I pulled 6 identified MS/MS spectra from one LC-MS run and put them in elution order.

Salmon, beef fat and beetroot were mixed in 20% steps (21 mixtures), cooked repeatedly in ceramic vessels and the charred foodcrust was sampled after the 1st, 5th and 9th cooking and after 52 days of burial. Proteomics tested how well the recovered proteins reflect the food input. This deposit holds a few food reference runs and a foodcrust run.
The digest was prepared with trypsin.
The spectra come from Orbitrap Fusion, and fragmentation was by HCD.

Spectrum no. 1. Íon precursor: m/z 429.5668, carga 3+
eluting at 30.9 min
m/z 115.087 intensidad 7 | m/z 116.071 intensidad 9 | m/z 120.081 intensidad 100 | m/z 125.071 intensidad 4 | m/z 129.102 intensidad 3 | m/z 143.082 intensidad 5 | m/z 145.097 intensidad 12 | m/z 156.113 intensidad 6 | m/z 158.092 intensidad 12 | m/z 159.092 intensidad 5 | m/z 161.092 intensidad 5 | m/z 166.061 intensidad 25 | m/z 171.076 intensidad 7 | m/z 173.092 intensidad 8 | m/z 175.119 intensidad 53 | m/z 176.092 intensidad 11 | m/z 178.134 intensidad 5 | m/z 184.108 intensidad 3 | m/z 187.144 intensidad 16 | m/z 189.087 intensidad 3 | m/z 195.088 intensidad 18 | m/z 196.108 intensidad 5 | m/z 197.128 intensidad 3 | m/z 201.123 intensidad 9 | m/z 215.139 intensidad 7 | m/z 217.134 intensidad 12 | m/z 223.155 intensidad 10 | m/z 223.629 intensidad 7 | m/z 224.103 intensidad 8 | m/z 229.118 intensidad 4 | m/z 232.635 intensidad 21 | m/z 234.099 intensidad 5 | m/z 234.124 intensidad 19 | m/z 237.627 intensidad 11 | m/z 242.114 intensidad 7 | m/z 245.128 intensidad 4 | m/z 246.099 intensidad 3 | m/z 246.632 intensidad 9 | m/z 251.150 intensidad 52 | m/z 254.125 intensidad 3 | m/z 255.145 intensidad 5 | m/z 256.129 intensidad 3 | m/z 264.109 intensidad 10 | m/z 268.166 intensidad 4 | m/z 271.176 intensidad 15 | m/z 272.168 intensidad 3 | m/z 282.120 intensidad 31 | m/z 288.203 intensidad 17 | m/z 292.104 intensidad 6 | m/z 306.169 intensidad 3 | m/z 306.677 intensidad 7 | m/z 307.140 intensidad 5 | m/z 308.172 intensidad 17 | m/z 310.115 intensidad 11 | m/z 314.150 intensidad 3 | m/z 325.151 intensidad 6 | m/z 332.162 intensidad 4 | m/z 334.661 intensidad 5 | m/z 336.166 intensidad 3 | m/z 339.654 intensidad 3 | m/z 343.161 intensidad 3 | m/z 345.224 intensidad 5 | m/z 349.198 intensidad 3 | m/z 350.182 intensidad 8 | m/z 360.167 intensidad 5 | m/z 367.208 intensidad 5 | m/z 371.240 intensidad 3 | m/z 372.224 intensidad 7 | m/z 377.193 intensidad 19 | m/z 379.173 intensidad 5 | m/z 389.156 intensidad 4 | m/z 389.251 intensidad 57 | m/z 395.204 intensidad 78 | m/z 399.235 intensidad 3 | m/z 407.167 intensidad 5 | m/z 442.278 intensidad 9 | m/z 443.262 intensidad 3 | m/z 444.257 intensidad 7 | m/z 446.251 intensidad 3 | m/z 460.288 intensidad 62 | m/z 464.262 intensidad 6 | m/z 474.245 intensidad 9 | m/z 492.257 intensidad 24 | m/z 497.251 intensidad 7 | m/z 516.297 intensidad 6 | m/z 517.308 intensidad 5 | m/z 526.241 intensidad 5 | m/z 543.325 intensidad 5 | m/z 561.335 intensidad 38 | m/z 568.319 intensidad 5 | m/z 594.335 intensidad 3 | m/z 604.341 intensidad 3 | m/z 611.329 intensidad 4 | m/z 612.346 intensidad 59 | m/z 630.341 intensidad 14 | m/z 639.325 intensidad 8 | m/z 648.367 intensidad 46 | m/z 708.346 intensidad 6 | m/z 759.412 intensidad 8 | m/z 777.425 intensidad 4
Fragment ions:
175.119: y1 +R
288.203: y2 +L
389.251: y3 +T
460.288: y4 +A
561.335: y5 +T
648.367: y6 +S
251.150: b2 +IH
308.172: b3 +G
395.204: b4 +S
492.257: b5 +P
246.632: b5++
639.325: b6 +F
158.092: y1-NH3
271.176: y2-NH3
371.240: y3-H2O
372.224: y3-NH3
442.278: y4-H2O
443.262: y4-NH3
543.325: y5-H2O
272.168: y5-H2O++
777.425: y7-H2O
377.193: b4-H2O
474.245: b5-H2O
237.627: b5-H2O++
708.346: b7-H2O
223.155: a2
367.208: a4
464.262: a5
611.329: a6
145.097: internal TA-CO
161.092: internal ST-CO
171.076: internal ST-H2O
173.092: internal TA
187.144: internal TL-CO
189.087: internal ST
195.088: internal HG
197.128: internal TL-H2O
215.139: internal TL
217.134: internal PF-CO
224.103: internal GSP-H2O
242.114: internal GSP
245.128: internal PF
264.109: internal HGS-H2O
282.120: internal HGS
314.150: internal SPF-H2O
332.162: internal SPF
379.173: internal HGSP
120.081: Imm-F
Proposed peptide: IHGSPFSTATLR
Assignment confidence: 0.99
Close rivals: none in contention

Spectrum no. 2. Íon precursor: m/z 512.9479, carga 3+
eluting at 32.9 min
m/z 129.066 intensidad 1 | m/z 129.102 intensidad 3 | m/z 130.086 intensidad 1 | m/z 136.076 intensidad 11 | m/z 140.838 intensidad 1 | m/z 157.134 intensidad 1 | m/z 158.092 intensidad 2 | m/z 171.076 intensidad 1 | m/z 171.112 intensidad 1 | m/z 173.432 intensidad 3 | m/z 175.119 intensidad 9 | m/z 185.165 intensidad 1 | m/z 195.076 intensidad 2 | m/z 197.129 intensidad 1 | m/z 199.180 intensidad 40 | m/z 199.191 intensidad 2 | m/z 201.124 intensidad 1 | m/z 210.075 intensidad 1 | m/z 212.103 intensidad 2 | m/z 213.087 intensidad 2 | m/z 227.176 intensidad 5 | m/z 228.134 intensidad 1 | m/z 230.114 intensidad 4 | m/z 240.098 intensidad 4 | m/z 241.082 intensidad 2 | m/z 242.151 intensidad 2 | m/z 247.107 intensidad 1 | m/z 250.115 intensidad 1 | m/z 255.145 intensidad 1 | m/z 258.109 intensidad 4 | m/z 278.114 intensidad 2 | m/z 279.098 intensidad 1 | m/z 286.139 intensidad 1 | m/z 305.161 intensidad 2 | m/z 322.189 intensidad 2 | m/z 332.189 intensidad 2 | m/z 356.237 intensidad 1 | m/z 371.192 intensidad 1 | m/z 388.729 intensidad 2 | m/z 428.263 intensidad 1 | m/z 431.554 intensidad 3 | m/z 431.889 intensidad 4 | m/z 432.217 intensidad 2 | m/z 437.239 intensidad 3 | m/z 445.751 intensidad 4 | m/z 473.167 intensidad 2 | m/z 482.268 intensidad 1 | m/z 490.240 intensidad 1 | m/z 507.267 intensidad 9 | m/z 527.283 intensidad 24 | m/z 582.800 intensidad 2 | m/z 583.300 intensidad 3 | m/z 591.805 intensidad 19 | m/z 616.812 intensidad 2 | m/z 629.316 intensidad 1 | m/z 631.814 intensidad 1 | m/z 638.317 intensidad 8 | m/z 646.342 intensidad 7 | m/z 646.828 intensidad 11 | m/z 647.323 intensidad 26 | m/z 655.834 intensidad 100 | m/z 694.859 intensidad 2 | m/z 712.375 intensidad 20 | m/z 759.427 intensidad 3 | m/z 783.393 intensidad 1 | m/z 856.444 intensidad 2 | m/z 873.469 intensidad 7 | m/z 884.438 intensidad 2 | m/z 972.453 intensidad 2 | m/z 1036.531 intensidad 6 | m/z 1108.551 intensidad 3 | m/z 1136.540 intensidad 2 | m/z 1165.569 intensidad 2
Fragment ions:
175.119: y1 +R
322.189: y2 +F
507.267: y4 +GQ
332.189: y5++ +R
388.729: y6++ +L
445.751: y7++ +N
527.283: y8++ +Y
591.805: y9++ +E
655.834: y10++ +Q
712.375: y11++ +I
227.176: b2 +LI
158.092: y1-NH3
305.161: y2-NH3
490.240: y4-NH3
646.342: y5-NH3
759.427: y6-NH3
873.469: y7-NH3
437.239: y7-NH3++
1036.531: y8-NH3
1165.569: y9-NH3
582.800: y9-H2O++
646.828: y10-H2O++
647.323: y10-NH3++
199.180: a2
228.134: internal NL
230.114: internal QE-CO
240.098: internal QE-H2O
242.151: internal IQ
258.109: internal QE
278.114: internal YN
371.192: internal IQE
136.076: Imm-Y
583.300: y9-H2O++ isotope
Proposed peptide: LIQEYNLRGQFR
Assignment confidence: 0.99
Close rivals: none in contention

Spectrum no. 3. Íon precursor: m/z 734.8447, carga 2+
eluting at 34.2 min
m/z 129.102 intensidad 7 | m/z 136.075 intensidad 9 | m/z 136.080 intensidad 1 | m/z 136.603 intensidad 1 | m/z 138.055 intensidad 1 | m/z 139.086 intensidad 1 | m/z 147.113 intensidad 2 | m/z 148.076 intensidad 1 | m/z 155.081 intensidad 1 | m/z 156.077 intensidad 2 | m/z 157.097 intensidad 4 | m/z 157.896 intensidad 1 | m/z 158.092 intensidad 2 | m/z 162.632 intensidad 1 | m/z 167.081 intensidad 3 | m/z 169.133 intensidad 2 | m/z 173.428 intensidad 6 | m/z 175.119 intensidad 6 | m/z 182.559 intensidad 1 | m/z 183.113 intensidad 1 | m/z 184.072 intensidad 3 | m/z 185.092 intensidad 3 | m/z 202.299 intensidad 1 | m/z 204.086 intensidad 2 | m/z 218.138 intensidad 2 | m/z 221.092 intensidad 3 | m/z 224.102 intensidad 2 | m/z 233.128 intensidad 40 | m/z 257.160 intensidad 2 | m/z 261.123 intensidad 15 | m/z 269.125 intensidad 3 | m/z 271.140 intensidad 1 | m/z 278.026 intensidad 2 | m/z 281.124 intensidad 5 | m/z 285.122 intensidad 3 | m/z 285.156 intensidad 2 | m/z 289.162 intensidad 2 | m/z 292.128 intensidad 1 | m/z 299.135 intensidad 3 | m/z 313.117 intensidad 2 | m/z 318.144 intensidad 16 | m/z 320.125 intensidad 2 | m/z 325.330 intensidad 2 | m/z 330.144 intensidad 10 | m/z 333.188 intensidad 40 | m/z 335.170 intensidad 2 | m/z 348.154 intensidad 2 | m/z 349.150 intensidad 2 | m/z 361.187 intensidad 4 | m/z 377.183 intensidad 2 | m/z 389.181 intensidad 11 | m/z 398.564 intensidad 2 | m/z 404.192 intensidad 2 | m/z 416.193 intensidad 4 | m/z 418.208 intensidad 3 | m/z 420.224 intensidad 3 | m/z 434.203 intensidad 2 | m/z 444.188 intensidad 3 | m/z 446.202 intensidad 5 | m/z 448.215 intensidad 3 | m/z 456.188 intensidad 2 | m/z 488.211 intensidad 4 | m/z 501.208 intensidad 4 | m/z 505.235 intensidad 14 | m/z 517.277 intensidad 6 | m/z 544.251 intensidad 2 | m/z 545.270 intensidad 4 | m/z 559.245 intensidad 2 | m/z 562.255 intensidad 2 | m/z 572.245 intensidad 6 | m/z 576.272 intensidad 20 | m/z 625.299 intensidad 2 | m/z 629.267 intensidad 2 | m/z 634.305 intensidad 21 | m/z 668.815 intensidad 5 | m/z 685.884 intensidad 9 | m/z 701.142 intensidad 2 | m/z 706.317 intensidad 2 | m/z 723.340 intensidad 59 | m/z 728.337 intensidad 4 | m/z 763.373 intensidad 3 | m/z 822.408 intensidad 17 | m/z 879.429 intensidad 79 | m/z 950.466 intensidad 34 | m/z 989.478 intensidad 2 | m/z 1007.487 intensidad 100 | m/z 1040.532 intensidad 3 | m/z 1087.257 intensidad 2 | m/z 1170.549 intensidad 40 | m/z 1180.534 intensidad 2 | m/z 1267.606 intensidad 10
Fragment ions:
175.119: y1 +R
333.188: y3 +GT
448.215: y4 +D
505.235: y5 +G
576.272: y6 +A
723.340: y7 +F
822.408: y8 +V
879.429: y9 +G
950.466: y10 +A
1007.487: y11 +G
1170.549: y12 +Y
1267.606: y13 +P
634.305: y13++
299.135: b4
158.092: y1-NH3
488.211: y5-NH3
559.245: y6-NH3
706.317: y7-NH3
989.478: y11-H2O
625.299: y13-H2O++
668.815: y14-H2O++
184.072: b3-H2O
281.124: b4-H2O
444.188: b5-H2O
501.208: b6-H2O
572.245: b7-H2O
629.267: b8-H2O
728.337: b9-H2O
271.140: a4
129.102: internal GV-CO
157.097: internal GV
167.081: internal SP-H2O
185.092: internal SP
221.092: internal YG
233.128: internal PY-CO
261.123: internal PY
285.156: internal GAGV
292.128: internal YGA
318.144: internal PYG
330.144: internal SPY-H2O
348.154: internal SPY
349.150: internal YGAG
389.181: internal PYGA
446.202: internal PYGAG
545.270: internal PYGAGV
136.075: Imm-Y
Proposed peptide: GGSPYGAGVFAGDGTR
Assignment confidence: 0.99
Close rivals: none in contention

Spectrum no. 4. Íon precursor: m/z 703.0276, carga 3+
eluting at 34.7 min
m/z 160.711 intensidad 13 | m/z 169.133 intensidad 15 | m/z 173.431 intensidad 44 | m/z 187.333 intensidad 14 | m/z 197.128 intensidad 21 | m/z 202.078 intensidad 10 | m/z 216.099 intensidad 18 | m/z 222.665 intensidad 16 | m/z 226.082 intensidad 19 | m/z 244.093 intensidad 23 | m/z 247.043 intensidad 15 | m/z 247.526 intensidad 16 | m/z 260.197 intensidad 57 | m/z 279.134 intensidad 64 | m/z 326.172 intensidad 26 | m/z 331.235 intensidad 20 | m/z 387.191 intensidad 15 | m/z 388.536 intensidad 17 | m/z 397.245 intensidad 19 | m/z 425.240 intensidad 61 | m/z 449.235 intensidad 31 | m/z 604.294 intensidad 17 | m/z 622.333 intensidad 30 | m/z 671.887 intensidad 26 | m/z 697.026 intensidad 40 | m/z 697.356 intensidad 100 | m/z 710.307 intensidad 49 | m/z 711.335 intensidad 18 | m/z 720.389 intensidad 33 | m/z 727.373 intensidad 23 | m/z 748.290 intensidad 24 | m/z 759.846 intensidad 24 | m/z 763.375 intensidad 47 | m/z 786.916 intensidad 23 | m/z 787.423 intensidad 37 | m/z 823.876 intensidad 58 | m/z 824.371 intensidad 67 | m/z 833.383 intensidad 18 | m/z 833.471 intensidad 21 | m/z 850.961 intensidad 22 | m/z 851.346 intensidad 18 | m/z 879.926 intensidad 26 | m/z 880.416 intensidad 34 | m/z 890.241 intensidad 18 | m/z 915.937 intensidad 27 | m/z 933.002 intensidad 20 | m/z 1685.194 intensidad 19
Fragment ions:
260.197: y2 +LK
331.235: y3 +A
222.665: y4++ +L
671.887: y12++
786.916: y14++ +DD
850.961: y15++ +K
244.093: b2 +QD
720.389: y13-H2O++
226.082: b2-H2O
710.307: b12-NH3++
759.846: b13-NH3++
823.876: b14-NH3++
879.926: b15-H2O++
880.416: b15-NH3++
915.937: b16-NH3++
216.099: a2
697.026: p-H2O+++
697.356: p-NH3+++
787.423: y14++ isotope
824.371: b14-NH3++ isotope
Proposed peptide: QDYKDDISREDAVQLALK
Assignment confidence: 0.90
Close rivals: none in contention

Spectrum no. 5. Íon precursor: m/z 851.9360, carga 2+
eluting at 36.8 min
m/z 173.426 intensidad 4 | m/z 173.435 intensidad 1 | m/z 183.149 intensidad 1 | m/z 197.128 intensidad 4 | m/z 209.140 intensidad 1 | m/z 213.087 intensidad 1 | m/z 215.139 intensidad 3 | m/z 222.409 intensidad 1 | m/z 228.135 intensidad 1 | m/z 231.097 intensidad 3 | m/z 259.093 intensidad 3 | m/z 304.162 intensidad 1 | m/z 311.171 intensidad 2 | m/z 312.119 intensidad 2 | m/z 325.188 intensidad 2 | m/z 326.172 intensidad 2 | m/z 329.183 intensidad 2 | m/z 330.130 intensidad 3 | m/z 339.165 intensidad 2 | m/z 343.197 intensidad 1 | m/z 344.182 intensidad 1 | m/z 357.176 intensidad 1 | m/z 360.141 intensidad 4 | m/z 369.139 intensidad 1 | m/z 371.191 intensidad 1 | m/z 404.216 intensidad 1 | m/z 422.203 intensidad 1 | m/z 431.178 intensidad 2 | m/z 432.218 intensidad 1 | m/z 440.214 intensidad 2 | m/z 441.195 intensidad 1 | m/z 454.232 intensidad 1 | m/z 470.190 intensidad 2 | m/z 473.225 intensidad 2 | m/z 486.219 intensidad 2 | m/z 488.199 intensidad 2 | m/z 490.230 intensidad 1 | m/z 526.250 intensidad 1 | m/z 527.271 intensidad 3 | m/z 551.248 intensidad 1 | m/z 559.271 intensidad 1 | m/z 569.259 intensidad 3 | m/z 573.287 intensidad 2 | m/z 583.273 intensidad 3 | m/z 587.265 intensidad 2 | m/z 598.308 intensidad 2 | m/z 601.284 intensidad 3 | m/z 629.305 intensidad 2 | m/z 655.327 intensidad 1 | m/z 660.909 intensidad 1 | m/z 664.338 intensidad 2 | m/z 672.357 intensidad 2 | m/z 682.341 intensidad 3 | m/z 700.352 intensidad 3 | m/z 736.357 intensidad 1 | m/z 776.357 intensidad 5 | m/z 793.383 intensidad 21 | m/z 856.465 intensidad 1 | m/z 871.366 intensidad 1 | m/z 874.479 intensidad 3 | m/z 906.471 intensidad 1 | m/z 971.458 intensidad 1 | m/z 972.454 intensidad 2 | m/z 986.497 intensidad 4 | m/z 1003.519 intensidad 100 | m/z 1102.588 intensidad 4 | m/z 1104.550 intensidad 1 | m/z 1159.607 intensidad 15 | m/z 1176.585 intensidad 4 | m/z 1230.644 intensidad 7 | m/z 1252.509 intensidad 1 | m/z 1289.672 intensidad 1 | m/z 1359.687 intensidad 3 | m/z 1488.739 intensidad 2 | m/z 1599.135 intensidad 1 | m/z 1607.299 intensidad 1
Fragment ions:
304.162: y2 +RE
432.218: y3 +Q
793.383: y6 +PTY
906.471: y7 +I
1003.519: y8 +P
1102.588: y9 +V
1159.607: y10 +G
1230.644: y11 +A
1359.687: y12 +E
1488.739: y13 +E
215.139: b2 +LT
344.182: b3 +E
473.225: b4 +E
601.284: b6 +AG
700.352: b7 +V
776.357: y6-NH3
986.497: y8-NH3
736.357: y13-NH3++
197.128: b2-H2O
326.172: b3-H2O
526.250: b5-H2O
583.273: b6-H2O
682.341: b7-H2O
573.287: a6
672.357: a7
213.087: internal TE-H2O
228.135: internal AGV
231.097: internal TE
259.093: internal EE
312.119: internal EEA-H2O
325.188: internal AGVP
330.130: internal EEA
357.176: internal EAGV
360.141: internal TEE
431.178: internal TEEA
490.230: internal PTYQ
Proposed peptide: LTEEAGVPIPTYQRE
Assignment confidence: 0.99
Close rivals: none in contention

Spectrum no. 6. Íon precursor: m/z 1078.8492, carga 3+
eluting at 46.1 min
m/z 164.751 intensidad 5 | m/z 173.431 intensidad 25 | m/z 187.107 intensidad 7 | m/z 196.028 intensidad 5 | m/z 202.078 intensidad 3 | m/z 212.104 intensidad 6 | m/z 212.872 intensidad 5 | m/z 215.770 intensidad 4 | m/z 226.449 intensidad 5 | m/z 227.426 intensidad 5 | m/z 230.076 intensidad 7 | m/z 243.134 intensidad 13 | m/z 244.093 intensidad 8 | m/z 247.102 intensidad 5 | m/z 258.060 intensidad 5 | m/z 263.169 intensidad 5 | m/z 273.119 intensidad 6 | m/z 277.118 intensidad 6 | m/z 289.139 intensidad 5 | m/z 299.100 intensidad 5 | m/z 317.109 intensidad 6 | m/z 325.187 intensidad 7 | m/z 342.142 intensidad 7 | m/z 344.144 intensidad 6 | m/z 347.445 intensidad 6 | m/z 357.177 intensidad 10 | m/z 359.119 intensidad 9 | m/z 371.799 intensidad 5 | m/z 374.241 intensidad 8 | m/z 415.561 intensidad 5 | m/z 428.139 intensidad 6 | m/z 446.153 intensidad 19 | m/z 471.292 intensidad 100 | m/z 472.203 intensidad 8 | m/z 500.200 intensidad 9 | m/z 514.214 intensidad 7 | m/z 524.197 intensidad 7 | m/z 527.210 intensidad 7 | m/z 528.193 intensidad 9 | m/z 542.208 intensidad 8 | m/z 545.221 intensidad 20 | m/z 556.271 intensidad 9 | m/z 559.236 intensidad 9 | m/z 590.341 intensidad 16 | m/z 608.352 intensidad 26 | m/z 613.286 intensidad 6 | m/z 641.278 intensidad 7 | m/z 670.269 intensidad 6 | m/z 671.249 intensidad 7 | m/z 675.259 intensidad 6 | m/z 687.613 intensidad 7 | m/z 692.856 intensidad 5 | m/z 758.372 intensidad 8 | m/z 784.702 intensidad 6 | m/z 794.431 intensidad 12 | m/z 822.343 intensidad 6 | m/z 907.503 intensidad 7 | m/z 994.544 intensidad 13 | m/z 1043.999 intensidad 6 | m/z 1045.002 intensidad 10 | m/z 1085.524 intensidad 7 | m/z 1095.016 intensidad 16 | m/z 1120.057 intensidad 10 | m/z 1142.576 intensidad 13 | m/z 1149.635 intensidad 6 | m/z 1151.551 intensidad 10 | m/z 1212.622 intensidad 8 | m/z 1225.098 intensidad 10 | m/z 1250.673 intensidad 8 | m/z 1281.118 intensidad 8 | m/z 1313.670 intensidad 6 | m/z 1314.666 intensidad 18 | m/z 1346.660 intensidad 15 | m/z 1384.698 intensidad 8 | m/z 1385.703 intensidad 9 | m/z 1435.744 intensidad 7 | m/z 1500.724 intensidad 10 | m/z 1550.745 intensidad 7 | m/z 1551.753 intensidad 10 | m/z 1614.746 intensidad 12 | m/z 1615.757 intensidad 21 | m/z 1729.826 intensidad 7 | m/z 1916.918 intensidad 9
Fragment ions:
374.241: y3 +NLK
471.292: y4 +P
608.352: y5 +H
794.431: y6 +W
907.503: y7 +L
994.544: y8 +S
1212.622: y10 +AM[+15.9949]
1313.670: y11 +T
1384.698: y12 +A
692.856: y12++
1614.746: y14 +DD
1043.999: y19++
187.107: b2 +VS
545.221: b5 +DNE
1085.524: y20-H2O++
527.210: b5-H2O
528.193: b5-NH3
641.278: b6-NH3
273.119: internal TGN
299.100: internal SDN-H2O
317.109: internal SDN
325.187: internal PNL
344.144: internal IDD
357.177: internal NEL
359.119: internal DNE
446.153: internal SDNE
472.203: internal DNEL
1385.703: y12 isotope
1615.757: y14 isotope
Proposed peptide: VSDNELEFLTGNSTIDDATAM[+15.9949]SLWHPNLK
Assignment confidence: 0.90
Close rivals: none in contention